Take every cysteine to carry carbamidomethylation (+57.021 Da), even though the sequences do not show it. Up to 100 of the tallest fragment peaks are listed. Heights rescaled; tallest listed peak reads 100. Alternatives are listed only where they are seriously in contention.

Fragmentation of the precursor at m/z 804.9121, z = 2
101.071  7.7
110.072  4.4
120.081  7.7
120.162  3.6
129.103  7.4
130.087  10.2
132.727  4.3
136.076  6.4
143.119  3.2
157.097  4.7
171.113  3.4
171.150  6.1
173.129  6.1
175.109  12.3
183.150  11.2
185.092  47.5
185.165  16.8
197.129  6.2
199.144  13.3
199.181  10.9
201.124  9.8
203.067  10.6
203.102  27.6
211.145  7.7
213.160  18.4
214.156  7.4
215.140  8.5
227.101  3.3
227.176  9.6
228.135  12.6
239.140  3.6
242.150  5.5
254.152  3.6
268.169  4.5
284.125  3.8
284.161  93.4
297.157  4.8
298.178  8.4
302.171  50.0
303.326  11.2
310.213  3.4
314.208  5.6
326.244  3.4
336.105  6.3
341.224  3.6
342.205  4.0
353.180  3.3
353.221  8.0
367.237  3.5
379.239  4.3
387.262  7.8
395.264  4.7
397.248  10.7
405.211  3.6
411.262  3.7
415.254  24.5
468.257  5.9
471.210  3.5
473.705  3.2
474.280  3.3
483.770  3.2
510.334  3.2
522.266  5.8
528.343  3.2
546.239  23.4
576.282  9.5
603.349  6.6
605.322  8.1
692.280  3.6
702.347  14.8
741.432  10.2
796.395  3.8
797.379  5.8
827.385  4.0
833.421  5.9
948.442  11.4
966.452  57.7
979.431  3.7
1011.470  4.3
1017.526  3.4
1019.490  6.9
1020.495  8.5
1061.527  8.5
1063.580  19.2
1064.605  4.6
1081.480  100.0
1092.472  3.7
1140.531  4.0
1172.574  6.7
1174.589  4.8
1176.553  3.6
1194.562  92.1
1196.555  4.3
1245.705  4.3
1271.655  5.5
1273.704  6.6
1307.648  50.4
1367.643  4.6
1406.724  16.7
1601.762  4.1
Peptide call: TTVLLDYTRPISDD
Certainty: very high
Modified residues: none | Monoisotopic mass: 1607.8043 Da | Mass error: +3.3 ppm | Bonds covered: 8 of 13 | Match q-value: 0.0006 | Observed mass: 1607.810 Da | Stretches of unproven order: Y7-T8, P10-I11, S12-D14
Peaks accounted for:
imm. Y	136.076
int. TV-CO	173.129
a2	175.109
int. PI-CO	183.150
b2-H2O	185.092
int. VL-CO	185.165
int. LL-CO	199.181
int. TV	201.124
int. SD	203.067
b2	203.102
int. PI	211.145
int. VL	213.160
int. LL	227.176
b3-H2O	284.161
int. PIS	298.178
b3	302.171
int. TVL	314.208
int. VLL	326.244
y3	336.105
int. LLD	342.205
a4	387.262
b4-H2O	397.248
b4	415.254
b5-H2O	510.334
b5	528.343
y5	546.239
y6	702.347
p-NH3++	796.395
y8-H2O	948.442
y8	966.452
b9	1063.580
y9	1081.480
y10-H2O	1176.553
y10	1194.562
b11	1273.704
y11	1307.648
y12	1406.724

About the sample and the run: The proteins underwent trypsin digestion. Fragmented using HCD.